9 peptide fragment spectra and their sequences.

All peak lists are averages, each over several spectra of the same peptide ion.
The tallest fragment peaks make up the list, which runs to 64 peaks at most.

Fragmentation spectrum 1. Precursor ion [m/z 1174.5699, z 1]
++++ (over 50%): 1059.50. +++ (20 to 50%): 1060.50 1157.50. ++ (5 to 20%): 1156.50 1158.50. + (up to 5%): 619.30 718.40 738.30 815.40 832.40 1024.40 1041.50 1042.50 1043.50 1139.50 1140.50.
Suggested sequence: DGVANVSIEDR, 90%
Share of listed intensity explained: 91%
Protein: Superoxide dismutase [Cu-Zn] (Sod1, P07632)
Position in protein: 93-103
Stretches of unproven order: G2-R11
Interpreted peaks: 1059.50 y10, 1060.50 y10 iso1, 1157.50 prec-NH3, 1156.50 prec-H2O, 1042.50 y10-NH3, 1041.50 y10-H2O, 1043.50 y10-NH3 iso1

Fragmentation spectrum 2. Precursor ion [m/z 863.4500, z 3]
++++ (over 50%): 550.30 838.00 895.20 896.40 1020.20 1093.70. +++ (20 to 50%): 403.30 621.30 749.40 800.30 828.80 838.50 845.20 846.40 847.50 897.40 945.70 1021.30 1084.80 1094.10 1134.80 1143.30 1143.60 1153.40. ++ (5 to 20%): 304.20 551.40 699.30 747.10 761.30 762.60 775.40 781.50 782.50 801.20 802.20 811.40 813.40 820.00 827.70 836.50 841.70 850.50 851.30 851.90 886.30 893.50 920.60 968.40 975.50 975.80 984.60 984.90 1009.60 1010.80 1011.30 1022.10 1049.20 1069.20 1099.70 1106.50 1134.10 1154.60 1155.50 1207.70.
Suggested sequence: GLLTGEQTPAPQELGSLFQAFVER, 99%
Share of listed intensity explained: 55%
Protein: Secernin-2 (Scrn2, Q6AYR8)
Position in protein: 394-417
Stretches of unproven order: G1-Q7, P9-A10, Q12-G15, S16-L17
Interpreted peaks: 1020.20 b20²⁺, 896.40 y7, 838.00 b17-H2O²⁺, 550.30 y4, 1093.70 b21²⁺, 895.20 y16²⁺, 1143.30 b22²⁺, 403.30 y3, 621.30 y5, 800.30 b8, 749.40 y6, 945.70 y17²⁺, 811.40 y14²⁺, 781.50 b16-H2O²⁺, 984.60 b19²⁺, 920.60 b18²⁺, 968.40 b10, 801.20 b8 iso1, 699.30 b7, 1134.10 b22-H2O²⁺, 1207.70 b23²⁺, 747.10 b15²⁺, 551.40 y4 iso1, 304.20 y2, 975.50 b19-H2O²⁺, 1009.60 y8 or y18²⁺, 762.60 y13²⁺

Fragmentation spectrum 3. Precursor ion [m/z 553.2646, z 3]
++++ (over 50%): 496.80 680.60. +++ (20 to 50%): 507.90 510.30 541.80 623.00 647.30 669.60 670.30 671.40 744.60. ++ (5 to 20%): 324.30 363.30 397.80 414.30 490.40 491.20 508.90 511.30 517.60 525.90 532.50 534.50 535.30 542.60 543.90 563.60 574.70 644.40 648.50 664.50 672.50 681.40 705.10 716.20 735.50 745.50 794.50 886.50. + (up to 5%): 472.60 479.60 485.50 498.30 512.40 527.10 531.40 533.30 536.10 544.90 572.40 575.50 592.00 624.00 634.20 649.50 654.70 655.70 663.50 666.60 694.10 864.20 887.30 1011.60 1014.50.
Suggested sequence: GIKDTEGYFHFMGR, 99%
Share of listed intensity explained: 52%
Protein: Acyl-coenzyme A synthetase ACSM2, mitochondrial (Acsm2, O70490)
Position in protein: 448-461
Stretches of unproven order: G1-I2, G7-Y8, M12-R14
Interpreted peaks: 496.80 y12³⁺, 680.60 y11²⁺, 744.60 y12²⁺, 507.90 y8²⁺, 623.00 y10²⁺, 510.30 y4, 647.30 y5, 324.30 y5²⁺, 363.30 y3, 511.30 y4 iso1, 794.50 y6, 414.30 b4, 644.40 b6, 572.40 y9²⁺, 1011.60 b9, 1014.50 y8

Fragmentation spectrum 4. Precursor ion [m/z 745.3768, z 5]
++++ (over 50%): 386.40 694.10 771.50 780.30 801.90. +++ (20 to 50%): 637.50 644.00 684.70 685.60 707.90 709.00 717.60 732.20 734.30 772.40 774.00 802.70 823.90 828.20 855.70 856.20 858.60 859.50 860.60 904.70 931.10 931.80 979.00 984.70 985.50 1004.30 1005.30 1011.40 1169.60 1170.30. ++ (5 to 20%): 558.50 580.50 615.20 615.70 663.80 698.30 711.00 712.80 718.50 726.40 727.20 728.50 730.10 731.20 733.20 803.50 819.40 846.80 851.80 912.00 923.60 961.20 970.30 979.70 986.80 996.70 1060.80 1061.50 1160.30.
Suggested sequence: DGIEPGHIPGSVNIPFTEFLTSEGLEKSPEEIQR, 90%
Share of listed intensity explained: 28%
Protein: 3-mercaptopyruvate sulfurtransferase (Mpst, P97532)
Position in protein: 198-231
Stretches of unproven order: D1-I8, P9-V12, P15-T17, F19-L20, T21-L25, E26-S28, P29-R34
Interpreted peaks: 694.10 b14²⁺, 386.40 y6²⁺, 771.50 y6, 801.90 y14²⁺, 858.60 y7 or y15²⁺, 855.70 y22³⁺, 637.50 b13²⁺, 772.40 y6 iso1, 931.10 b18²⁺, 580.50 b12²⁺, 996.70 y17²⁺, 1061.50 b20²⁺, 558.50 y9²⁺, 819.40 b8

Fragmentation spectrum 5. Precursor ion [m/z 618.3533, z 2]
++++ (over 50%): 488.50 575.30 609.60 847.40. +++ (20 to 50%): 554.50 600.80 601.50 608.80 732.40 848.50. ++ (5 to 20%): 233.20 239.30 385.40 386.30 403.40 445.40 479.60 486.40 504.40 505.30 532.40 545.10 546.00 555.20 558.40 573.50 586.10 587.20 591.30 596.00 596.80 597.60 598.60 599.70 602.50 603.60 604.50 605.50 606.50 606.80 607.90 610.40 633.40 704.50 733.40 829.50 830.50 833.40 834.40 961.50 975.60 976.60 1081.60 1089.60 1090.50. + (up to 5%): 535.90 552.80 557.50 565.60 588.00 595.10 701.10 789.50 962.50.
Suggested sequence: FLKDVTEQKK, 99%
Share of listed intensity explained: 49%
Protein: Cytochrome P450 2C70 (Cyp2c70, P19225)
Position in protein: 232-241
Stretches of unproven order: F1-L2
Interpreted peaks: 609.60 prec-H2O²⁺, 488.50 y8²⁺, 847.40 y7, 732.40 y6, 848.50 y7 iso1, 1089.60 b9, 975.60 y8, 504.40 b4, 829.50 y7-H2O, 833.40 b7, 1090.50 b9 iso1, 976.60 y8 iso1, 961.50 b8, 633.40 y5, 733.40 y6 iso1, 830.50 y7-H2O iso1, 532.40 y4, 233.20 a2, 403.40 y3, 834.40 b7 iso1, 486.40 b4-H2O, 505.30 b4 iso1, 704.50 b6, 962.50 b8 iso1

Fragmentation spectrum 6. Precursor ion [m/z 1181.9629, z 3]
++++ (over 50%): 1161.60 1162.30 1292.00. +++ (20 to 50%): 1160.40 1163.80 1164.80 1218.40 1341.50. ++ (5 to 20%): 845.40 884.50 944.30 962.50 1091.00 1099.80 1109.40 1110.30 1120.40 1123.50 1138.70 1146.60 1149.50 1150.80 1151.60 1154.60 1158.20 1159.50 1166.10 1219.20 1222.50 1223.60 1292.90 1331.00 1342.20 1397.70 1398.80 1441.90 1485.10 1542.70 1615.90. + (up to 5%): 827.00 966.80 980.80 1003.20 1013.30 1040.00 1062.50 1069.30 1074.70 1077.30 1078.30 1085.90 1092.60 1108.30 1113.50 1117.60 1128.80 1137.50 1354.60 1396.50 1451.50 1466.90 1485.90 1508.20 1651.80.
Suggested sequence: EIAFDSSLVFIPAEFRPAPLQSMLPSLMAPLR, 90%
Share of listed intensity explained: 40%
Stretches of unproven order: E1-A3, F4-S7, P12-L24, P25-R32
Interpreted peaks: 1161.60 y21²⁺, 1292.00 y23²⁺, 1341.50 y24²⁺, 1218.40 y22²⁺, 1109.40 b10, 1222.50 b11, 884.50 y8, 1397.70 y25²⁺, 962.50 b9, 1223.60 b11 iso1, 1110.30 b10 iso1, 845.40 b8-H2O, 1615.90 y29²⁺

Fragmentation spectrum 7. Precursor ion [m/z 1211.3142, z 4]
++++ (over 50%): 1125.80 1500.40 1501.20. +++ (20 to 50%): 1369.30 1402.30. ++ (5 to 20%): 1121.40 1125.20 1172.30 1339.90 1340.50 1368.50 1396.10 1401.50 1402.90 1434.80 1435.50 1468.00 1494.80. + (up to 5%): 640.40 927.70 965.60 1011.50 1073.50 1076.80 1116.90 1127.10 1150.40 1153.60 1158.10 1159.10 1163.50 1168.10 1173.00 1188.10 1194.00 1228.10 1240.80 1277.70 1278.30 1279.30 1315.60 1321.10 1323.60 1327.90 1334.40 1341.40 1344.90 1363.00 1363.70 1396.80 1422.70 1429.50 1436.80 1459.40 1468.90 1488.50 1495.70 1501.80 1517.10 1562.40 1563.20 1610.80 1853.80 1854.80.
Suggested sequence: ASGEPVVVSGQITGLTEGEHGFHVHQYGDNTQGC[Carbamidomethyl]TTAGPHFNPHSK, 90%
Share of listed intensity explained: 23%
Protein: Superoxide dismutase [Cu-Zn] (Sod1, P07632)
Position in protein: 25-70
Stretches of unproven order: A1-S2, G3-E4, V7-S9, G10-D29, N30-K46
Interpreted peaks: 1500.40 y42³⁺, 1339.90 y37³⁺, 1435.50 y13-H2O, 1434.80 y40³⁺, 1468.00 y41³⁺, 927.70 y17²⁺, 1562.40 y44³⁺

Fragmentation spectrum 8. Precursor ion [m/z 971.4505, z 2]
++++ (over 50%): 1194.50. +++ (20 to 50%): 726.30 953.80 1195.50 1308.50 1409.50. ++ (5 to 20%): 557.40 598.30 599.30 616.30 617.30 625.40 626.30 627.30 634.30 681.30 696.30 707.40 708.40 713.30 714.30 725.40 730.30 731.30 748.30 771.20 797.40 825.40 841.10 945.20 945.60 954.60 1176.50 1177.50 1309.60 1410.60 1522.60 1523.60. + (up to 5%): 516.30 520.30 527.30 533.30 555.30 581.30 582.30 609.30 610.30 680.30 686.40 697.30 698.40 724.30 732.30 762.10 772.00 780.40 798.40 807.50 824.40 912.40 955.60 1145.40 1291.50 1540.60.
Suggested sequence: FNSAITNPQGDYNTNTGK, 99%
Share of listed intensity explained: 51%
Protein: Complement C1q subcomponent subunit C (C1qc, P31722)
Position in protein: 140-157
Stretches of unproven order: F1-A4, T6-N7, P8-G10, Y12-N13, N15-K18
Interpreted peaks: 1194.50 y11, 1195.50 y11 iso1, 1409.50 y13, 1308.50 y12 or b12, 797.40 y7, 731.30 b7-NH3, 1410.60 y13 iso1, 748.30 b7, 634.30 y6 or b6, 730.30 b7-H2O, 1177.50 y11-NH3, 1522.60 y14, 1176.50 y11-H2O, 1523.60 b14, 912.40 y8, 520.30 y5, 533.30 b5, 1145.40 b11, 516.30 b5-NH3, 732.30 b7-NH3 iso1, 798.40 y7 iso1

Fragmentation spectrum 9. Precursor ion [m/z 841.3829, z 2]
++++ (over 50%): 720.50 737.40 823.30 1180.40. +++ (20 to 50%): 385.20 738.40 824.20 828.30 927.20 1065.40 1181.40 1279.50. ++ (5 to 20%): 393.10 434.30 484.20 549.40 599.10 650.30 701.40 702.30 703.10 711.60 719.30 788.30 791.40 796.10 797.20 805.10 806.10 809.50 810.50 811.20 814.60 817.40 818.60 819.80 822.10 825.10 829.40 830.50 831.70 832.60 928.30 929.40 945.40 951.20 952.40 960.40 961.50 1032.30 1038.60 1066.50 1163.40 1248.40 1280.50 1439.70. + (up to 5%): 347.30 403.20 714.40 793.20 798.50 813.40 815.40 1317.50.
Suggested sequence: ELC[Carbamidomethyl]VDNDVSTDSSLK, 99%
Share of listed intensity explained: 59%
Stretches of unproven order: E1-L2, D7-V8, S13-K15
Interpreted peaks: 737.40 y7, 1180.40 y11, 720.50 y13²⁺, 828.30 b7-H2O, 1065.40 y10, 738.40 y7 iso1, 385.20 b3-H2O, 1181.40 y11 iso1, 1279.50 y12, 650.30 y6, 951.20 y9, 484.20 b4-H2O, 549.40 y5, 945.40 b8, 829.40 b7-H2O iso1, 434.30 y4, 1280.50 y12 iso1, 719.30 y7-H2O, 1066.50 y10 iso1, 1163.40 y11-NH3, 599.10 b5-H2O, 1439.70 y13, 1032.30 b9, 1248.40 b11, 1317.50 b12-H2O, 714.40 b6-NH3, 347.30 y3, 403.20 b3

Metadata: The sample originates from Rattus norvegicus. The method of fragmentation was CID. Fragment masses are of low resolution, good to about 0.5 m/z.